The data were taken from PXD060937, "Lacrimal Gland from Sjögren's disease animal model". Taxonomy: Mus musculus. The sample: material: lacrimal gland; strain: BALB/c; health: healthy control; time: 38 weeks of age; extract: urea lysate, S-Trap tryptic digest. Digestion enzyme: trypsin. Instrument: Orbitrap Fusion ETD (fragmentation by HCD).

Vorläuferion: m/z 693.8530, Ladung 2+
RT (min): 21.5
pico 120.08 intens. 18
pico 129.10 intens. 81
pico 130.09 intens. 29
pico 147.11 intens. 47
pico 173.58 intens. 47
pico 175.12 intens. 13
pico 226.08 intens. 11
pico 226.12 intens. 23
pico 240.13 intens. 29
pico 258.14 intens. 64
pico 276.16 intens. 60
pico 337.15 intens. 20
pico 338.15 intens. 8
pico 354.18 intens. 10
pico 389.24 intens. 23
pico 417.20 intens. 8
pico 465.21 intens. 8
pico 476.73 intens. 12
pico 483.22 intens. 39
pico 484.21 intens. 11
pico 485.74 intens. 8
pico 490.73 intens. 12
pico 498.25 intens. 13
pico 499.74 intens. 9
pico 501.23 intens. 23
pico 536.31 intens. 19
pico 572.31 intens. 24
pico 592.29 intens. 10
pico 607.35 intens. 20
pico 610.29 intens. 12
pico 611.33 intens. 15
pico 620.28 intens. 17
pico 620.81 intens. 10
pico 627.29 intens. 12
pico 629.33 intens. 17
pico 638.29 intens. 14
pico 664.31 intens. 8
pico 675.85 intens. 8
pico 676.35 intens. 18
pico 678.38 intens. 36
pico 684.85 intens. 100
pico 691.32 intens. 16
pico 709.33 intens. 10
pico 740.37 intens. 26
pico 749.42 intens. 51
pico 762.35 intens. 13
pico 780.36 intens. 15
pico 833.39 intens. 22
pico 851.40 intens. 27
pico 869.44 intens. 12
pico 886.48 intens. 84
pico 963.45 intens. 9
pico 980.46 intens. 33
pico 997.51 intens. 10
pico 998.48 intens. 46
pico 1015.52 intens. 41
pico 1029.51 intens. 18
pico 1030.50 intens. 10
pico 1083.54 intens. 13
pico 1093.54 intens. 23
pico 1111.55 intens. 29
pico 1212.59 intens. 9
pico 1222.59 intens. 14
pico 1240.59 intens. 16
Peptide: ENKEHAAAFIEK (prob. 0.99)
Calculated mass: 1385.6939 Da
Precursor error: -1.8 ppm
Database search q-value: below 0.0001
Protein's organism: Mus musculus
Measured neutral mass: 1385.691 Da
Order taken from the database: none
Labelled peaks: 120.08 is immonium F, 129.10 is y(1)-H2O, 130.09 is y(1)-NH3, 147.11 is y(1), 226.08 is b(2)-H2O, 258.14 is y(2)-H2O, 276.16 is y(2), 338.15 is int. EHA, 354.18 is b(3)-H2O, 389.24 is y(3), 417.20 is b(8)-H2O^2, 483.22 is b(4)-H2O, 490.73 is b(9)-H2O^2, 499.74 is b(9)^2, 501.23 is b(4), 536.31 is y(4), 572.31 is y(10)^2, 607.35 is y(5), 620.28 is b(5)-H2O, 629.33 is y(11)^2, 638.29 is b(5), 678.38 is y(6), 684.85 is precursor-H2O^2, 691.32 is b(6)-H2O, 709.33 is b(6), 749.42 is y(7), 762.35 is b(7)-H2O, 780.36 is b(7), 833.39 is b(8)-H2O, 851.40 is b(8), 886.48 is y(8), 980.46 is b(9)-H2O, 997.51 is y(9)-H2O, 998.48 is b(9), 1015.52 is y(9), 1093.54 is b(10)-H2O, 1111.55 is b(10), 1222.59 is b(11)-H2O, 1240.59 is b(11)